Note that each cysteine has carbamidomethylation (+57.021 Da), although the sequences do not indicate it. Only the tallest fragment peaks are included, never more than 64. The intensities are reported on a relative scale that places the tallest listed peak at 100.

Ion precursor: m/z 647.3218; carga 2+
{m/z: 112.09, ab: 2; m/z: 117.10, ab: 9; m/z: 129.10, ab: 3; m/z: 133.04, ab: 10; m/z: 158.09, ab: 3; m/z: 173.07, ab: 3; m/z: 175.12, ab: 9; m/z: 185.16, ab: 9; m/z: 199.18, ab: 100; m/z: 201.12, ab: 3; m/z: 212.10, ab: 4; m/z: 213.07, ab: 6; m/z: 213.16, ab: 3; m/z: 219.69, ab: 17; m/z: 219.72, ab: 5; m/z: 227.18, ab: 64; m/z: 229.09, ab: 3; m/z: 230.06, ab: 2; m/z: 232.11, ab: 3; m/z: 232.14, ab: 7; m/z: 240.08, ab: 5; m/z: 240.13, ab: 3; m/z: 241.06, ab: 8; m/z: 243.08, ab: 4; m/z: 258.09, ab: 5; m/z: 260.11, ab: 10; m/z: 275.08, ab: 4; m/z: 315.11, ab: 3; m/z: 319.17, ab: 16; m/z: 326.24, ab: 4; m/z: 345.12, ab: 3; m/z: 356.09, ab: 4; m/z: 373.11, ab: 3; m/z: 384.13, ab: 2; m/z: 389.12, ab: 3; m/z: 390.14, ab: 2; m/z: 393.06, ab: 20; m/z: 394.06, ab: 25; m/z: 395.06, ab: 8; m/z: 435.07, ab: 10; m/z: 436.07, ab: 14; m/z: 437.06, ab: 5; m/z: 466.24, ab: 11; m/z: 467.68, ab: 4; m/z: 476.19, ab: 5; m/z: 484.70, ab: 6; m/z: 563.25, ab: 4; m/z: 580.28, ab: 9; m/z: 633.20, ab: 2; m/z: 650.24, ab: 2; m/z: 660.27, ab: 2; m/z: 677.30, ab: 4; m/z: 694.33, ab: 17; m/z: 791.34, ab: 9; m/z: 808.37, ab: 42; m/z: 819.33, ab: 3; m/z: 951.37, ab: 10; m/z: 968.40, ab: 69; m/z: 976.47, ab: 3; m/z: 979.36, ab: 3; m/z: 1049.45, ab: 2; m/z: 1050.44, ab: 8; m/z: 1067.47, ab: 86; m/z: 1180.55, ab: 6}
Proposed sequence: IIVCNNNFSGR
Confidence: 0.99
Theoretical neutral mass: 1292.6296 Da
Error: -0.4 ppm
Taxon: Plasmodium falciparum
Neutral mass: 1292.629 Da
Residues the ladder does not order: none
Peak labels: 112.09 imm(R-NH3), 133.04 imm(C(cam)), 158.09 y(1)-NH3, 175.12 y(1), 185.16 IV-CO internal, 199.18 a(2), 213.16 IV internal, 227.18 b(2), 229.09 NN internal, 232.11 VC-CO internal, 232.14 y(2), 260.11 VC internal, 275.08 CN internal, 319.17 y(3), 326.24 b(3), 389.12 CNN internal, 466.24 y(4), 476.19 y(8)-NH3 2+, 484.70 y(8) 2+, 563.25 y(5)-NH3, 580.28 y(5), 677.30 y(6)-NH3, 694.33 y(6), 791.34 y(7)-NH3, 808.37 y(7), 951.37 y(8)-NH3, 968.40 y(8), 1049.45 y(9)-H2O, 1050.44 y(9)-NH3, 1067.47 y(9), 1180.55 y(10)

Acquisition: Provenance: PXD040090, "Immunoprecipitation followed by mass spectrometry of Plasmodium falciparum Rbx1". The origin of the sample is Plasmodium falciparum 3D7. Recorded for this sample: genotype: episomal PfRbx1-myc expression; treatment: Myc-Trap immunoprecipitation; extract: anti-Myc immunoprecipitate eluate. Peptides were generated by digestion with trypsin. Fragment spectra were generated by HCD and measured on Q Exactive HF.